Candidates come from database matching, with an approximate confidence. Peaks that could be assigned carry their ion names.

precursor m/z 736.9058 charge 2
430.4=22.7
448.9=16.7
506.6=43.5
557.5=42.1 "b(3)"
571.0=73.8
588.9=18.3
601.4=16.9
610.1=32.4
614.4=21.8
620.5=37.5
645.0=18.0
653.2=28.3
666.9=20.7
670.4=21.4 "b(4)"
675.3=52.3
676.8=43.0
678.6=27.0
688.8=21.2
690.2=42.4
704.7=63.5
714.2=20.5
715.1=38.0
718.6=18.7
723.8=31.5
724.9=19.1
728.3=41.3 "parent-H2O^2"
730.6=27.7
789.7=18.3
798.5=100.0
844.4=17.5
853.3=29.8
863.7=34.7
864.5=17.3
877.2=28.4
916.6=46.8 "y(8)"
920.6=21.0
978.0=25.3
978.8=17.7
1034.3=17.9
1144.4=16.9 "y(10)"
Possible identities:
1. (tmt)-VIDIWAAANDR (prob. 0.90)
Modified residues: a TMT 6/10/11-plex tag on the N-terminus | Calculated mass: 1471.7986 Da | Error: -1.1 ppm | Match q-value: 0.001 | Neutral mass: 1471.797 Da | Stretches of unproven order: I2-D3, W5-R11

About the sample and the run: The proteins had been digested by trypsin. Note that the data were acquired on Orbitrap Fusion Lumos with CID fragmentation. Expect fragment mass errors of up to 0.5 m/z.